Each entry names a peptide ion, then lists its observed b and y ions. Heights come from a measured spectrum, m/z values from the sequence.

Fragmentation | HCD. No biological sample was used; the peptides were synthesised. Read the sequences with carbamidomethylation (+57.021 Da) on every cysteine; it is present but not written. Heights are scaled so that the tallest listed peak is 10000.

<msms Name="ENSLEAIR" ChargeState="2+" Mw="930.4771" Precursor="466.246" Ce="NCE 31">
<mz>175.119 244.093 288.203 331.125 359.240 444.209 488.283 573.251 601.367 688.399 757.373 802.442</mz>
<RelativeIntensity>6162 1819 10000 488 4275 139 7422 10 2358 3804 41 467</RelativeIntensity>
<ann>"y1" "b2" "y2" "b3" "y3" "b4" "y4" "b5" "y5" "y6" "b7" "y7"</ann>
</msms>

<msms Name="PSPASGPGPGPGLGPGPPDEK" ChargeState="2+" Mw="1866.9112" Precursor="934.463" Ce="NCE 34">
<mz>147.113 185.092 276.155 282.145 353.182 391.182 440.214 488.235 497.235 585.288 609.312 637.822 642.309 651.310 686.349 714.859 739.362 758.376 796.384 805.384 842.420 885.936 909.468 959.458 966.489 1063.542 1072.542 1120.563 1129.564 1217.616 1274.638 1283.638 1371.690 1428.712 1515.744 1586.781 1683.834</mz>
<RelativeIntensity>1527 2837 2722 634 2654 615 773 2515 1542 8594 1749 389 2020 1021 4275 1566 8496 1129 10000 437 7593 953 1378 537 1365 5645 1313 1624 878 7490 2888 1057 7090 3638 3074 599 392</RelativeIntensity>
<ann>"y1" "b2" "y2" "b3" "b4" "y3" "b5" "y4" "b6" "y5" "y13++" "y14++" "y6" "b8" "y15++" "y16++" "y7" "y17++" "y8" "b10" "y19++" "y20++" "y9" "b12" "y10" "y11" "b13" "y12" "b14" "y13" "y14" "b16" "y15" "y16" "y17" "y18" "y19"</ann>
</msms>

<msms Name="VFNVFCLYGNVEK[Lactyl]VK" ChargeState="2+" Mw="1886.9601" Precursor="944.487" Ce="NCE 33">
<mz>147.113 246.181 247.144 361.187 446.297 460.255 575.340 607.324 674.408 788.451 845.473 1008.536 1121.620</mz>
<RelativeIntensity>789 1011 4810 10000 2502 1566 2474 385 1099 976 4739 5000 2776</RelativeIntensity>
<ann>"y1" "y2" "b2" "b3" "y3" "b4" "y4" "b5" "y5" "y6" "y7" "y8" "y9"</ann>
</msms>

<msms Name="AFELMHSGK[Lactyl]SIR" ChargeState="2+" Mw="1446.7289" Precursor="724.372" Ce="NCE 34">
<mz>175.119 219.113 288.203 348.155 375.235 428.735 461.239 494.256 550.798 575.351 592.280 615.319 632.373 688.853 719.405 729.339 816.371 856.464 987.504 1073.508 1100.588 1160.541 1229.631</mz>
<RelativeIntensity>1630 5107 255 5376 637 3601 1766 1107 1085 269 244 1049 2751 833 7451 580 392 10000 6777 295 2622 158 2162</RelativeIntensity>
<ann>"y1" "b2" "y2" "b3" "y3" "y7++" "b4" "y8++" "y9++" "y4" "b5" "y10++" "y5" "y11++" "y6" "b6" "b7" "y7" "y8" "b9" "y9" "b10" "y10"</ann>
</msms>

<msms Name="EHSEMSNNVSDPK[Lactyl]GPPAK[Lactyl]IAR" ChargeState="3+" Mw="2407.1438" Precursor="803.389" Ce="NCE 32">
<mz>175.119 246.156 267.109 354.141 359.240 364.227 412.753 441.264 465.175 483.183 514.709 541.322 559.356 589.848 614.224 630.393 647.362 690.878 701.256 727.446 764.323 797.433 815.299 824.499 881.520 925.405 929.342 1025.463 1028.410 1081.636 1178.689 1230.469 1380.748 1584.659</mz>
<RelativeIntensity>4966 1215 1234 110 270 1075 5601 1321 1973 216 1168 414 325 8242 775 271 266 524 275 1890 712 920 1062 7720 10000 1005 3401 134 2419 750 3564 4216 596 104</RelativeIntensity>
<ann>"y1" "y2" "b2" "b3" "y3" "y6++" "y7++" "y8++" "b8++" "b4" "b9++" "y9++" "y4" "y10++" "b5" "y5" "y11++" "y12++" "b6" "y6" "b13++" "y14++" "b7" "y7" "y8" "b17++" "b8" "b18++" "b9" "y9" "y10" "b11" "y12" "b14"</ann>
</msms>

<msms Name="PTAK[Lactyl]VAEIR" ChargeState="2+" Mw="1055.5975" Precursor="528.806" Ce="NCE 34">
<mz>175.119 199.108 270.145 288.203 394.237 417.246 429.756 470.261 488.283 569.329 587.351 640.366 769.409 787.467 858.504 959.552</mz>
<RelativeIntensity>2671 2186 903 4546 572 746 198 1702 3574 418 5742 156 179 4617 10000 9102</RelativeIntensity>
<ann>"y1" "b2" "b3" "y2" "y6++" "y3" "y7++" "b4" "y4" "b5" "y5" "b6" "b7" "y6" "y7" "y8"</ann>
</msms>

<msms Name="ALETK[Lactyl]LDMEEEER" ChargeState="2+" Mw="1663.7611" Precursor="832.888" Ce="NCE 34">
<mz>175.119 185.128 304.162 314.171 415.219 433.204 562.247 615.335 625.782 691.289 822.330 843.446 937.357 1050.441 1250.557 1351.605 1480.647</mz>
<RelativeIntensity>2996 3123 1805 895 428 1082 1332 441 251 1617 5137 656 8071 10000 3320 3840 1470</RelativeIntensity>
<ann>"y1" "b2" "y2" "b3" "b4" "y3" "y4" "b5" "y9++" "y5" "y6" "b7" "y7" "y8" "y9" "y10" "y11"</ann>
</msms>

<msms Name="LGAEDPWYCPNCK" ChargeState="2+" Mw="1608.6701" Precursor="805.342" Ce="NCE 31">
<mz>147.113 171.113 242.150 307.143 371.193 421.186 486.219 518.239 562.736 583.272 678.270 720.290 841.333 932.415 1027.412 1092.446 1124.465 1239.492 1303.541 1368.535 1439.572</mz>
<RelativeIntensity>2006 5835 3723 2292 1744 486 3765 10000 2114 436 6836 117 3613 358 1357 163 9897 651 830 811 111</RelativeIntensity>
<ann>"y1" "b2" "b3" "y2" "b4" "y3" "b5" "y4" "y8++" "b6" "y5" "y11++" "y6" "b8" "y7" "b9" "y8" "y9" "b11" "y10" "y11"</ann>
</msms>

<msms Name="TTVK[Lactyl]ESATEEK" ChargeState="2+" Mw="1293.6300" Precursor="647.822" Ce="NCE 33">
<mz>147.113 203.103 276.155 302.171 405.198 497.240 502.287 506.246 546.775 577.283 597.298 631.330 664.315 789.399 793.357 993.474 1092.542 1193.590</mz>
<RelativeIntensity>923 3196 1616 502 682 1680 419 1627 1505 1181 78 71 4990 45 8076 10000 4829 373</RelativeIntensity>
<ann>"y1" "b2" "y2" "b3" "y3" "y8++" "b4" "y4" "y9++" "y5" "y10++" "b5" "y6" "b7" "y7" "y8" "y9" "y10"</ann>
</msms>

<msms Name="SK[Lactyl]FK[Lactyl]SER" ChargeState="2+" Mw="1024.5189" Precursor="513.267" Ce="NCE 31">
<mz>175.119 288.155 296.158 304.162 318.174 369.693 391.194 426.211 435.224 469.751 591.310 635.340 738.378 938.494</mz>
<RelativeIntensity>1682 3359 19 429 56 670 2010 75 981 707 2722 75 10000 70</RelativeIntensity>
<ann>"y1" "b2" "y4++" "y2" "b4++" "y5++" "y3" "b6++" "b3" "y6++" "y4" "b4" "y5" "y6"</ann>
</msms>

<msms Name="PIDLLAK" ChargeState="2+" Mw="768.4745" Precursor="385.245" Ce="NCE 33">
<mz>147.113 211.144 218.150 326.171 331.234 439.255 444.318 552.339 559.345 672.429</mz>
<RelativeIntensity>7632 7227 7261 10000 2825 4243 2510 651 3889 3367</RelativeIntensity>
<ann>"y1" "b2" "y2" "b3" "y3" "b4" "y4" "b5" "y5" "y6"</ann>
</msms>